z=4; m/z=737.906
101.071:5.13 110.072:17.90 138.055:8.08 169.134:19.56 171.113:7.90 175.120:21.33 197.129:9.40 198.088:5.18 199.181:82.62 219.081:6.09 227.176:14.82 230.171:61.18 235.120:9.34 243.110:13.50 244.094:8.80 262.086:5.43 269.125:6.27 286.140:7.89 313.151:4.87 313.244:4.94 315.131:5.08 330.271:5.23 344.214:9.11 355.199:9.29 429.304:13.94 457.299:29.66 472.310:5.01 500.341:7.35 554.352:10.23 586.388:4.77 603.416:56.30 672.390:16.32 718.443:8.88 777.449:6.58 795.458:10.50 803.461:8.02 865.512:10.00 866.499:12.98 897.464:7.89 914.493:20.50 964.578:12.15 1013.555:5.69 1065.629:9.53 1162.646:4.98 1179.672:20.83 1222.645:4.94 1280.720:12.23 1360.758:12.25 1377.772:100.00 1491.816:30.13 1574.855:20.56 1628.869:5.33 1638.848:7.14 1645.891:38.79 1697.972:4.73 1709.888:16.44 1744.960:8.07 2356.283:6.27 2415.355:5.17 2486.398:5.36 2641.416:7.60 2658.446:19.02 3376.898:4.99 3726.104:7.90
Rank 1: LIGDAAK(tmt)NQVAM(ox)NPTNTVFDAK(tmt)R
How sure: secure
Modifications: a TMT 6/10/11-plex tag on K7, oxidation on M12 and a TMT 6/10/11-plex tag on K22; Formula: C122[13C]8H216N34[15N]2O39S; Monoisotopic mass: 2947.5955 Da; Matched intensity: 71%; Backbone bonds with an ion: 13 of 22; Protein: Heat shock cognate 71 kDa protein (HSPA8, P11142); Position in protein: 50-72; Organism: Homo sapiens; Stretches of unproven order: G3-V10, A21-K22
Matched peaks:
101.071	imm Q
171.113	IG internal
175.120	y1
199.181	a2
219.081	AM(ox) internal
227.176	b2
230.171	intact tag
243.110	NQ internal
244.094	GDA internal
262.086	M(ox)N internal
286.140	IGD internal
313.151	NPT internal
315.131	GDAA internal
429.304	AK(tmt) internal
472.310	K(tmt)N internal
500.341	AAK(tmt) internal
586.388	y3-NH3
603.416	y3
718.443	y4
865.512	y5
964.578	y6
1065.629	y7
1162.646	y8-NH3
1179.672	y8
1280.720	y9
1360.758	y10-NH3
1377.772	y10
1491.816	y11
1574.855	y12-CH4SO
1638.848	y12
1645.891	y13-CH4SO
1709.888	y13
1744.960	y14-CH4SO
2415.355	y18-CH4SO
2486.398	y19-CH4SO
2658.446	y21-CH4SO

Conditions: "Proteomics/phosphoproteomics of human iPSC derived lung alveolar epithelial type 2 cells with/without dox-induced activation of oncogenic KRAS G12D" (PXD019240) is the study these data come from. Organism of origin: Homo sapiens. Recorded for this sample: strain: iPSC line with NKX2-1 GFP and SFTPC tdTomato reporters; material: iPSC-derived alveolar epithelial type 2 cells; genotype: doxycycline-inducible KRAS G12D in AAVS1; extract: whole proteome; tmt mix: doxycycline vs vehicle. The proteins were cleaved with trypsin. Acquisition instrument: Q Exactive HF-X. Note that fragments of known charge are reported as if singly charged.